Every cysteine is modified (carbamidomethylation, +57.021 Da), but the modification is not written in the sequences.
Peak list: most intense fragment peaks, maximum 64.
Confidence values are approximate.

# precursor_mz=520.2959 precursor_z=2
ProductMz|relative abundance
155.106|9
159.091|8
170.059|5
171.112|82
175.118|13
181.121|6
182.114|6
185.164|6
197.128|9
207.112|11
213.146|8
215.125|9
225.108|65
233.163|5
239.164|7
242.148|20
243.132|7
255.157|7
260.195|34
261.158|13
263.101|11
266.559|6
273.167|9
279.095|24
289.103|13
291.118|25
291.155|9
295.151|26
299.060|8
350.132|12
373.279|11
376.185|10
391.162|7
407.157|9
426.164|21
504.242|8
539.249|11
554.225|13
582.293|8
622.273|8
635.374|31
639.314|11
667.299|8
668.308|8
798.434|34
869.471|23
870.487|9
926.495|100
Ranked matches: {"LGAYDFLIK": 0.99}
Formula: C51H78N10O13; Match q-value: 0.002; Residues whose order the peaks leave open: D5-F6, I8-K9
Identified fragments:
b2: 171.112
internal-FL-CO: 233.163
b3: 242.148
y2: 260.195
internal-FL: 261.158
internal-DF: 263.101
internal-YD: 279.095
internal-AYD: 350.132
y3: 373.279
internal-DFL: 376.185
internal-GAYD: 407.157
internal-YDF: 426.164
internal-YDFL: 539.249
y5: 635.374
a6: 639.314
b6: 667.299
y6: 798.434
y7: 869.471
y8: 926.495

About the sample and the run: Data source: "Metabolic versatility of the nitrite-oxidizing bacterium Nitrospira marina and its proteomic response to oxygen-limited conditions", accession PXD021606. organism=Nitrospira marina Nb-295. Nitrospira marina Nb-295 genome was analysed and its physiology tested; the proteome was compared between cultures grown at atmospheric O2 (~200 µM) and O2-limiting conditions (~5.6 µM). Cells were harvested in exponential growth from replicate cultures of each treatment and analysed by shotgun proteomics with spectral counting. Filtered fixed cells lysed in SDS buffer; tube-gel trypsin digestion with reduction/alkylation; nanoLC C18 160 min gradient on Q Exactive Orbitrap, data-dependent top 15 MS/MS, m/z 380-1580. Recorded for this sample: strain: Nb-295; material: cells. Enzyme used for proteolysis: trypsin. Data acquired on Q Exactive.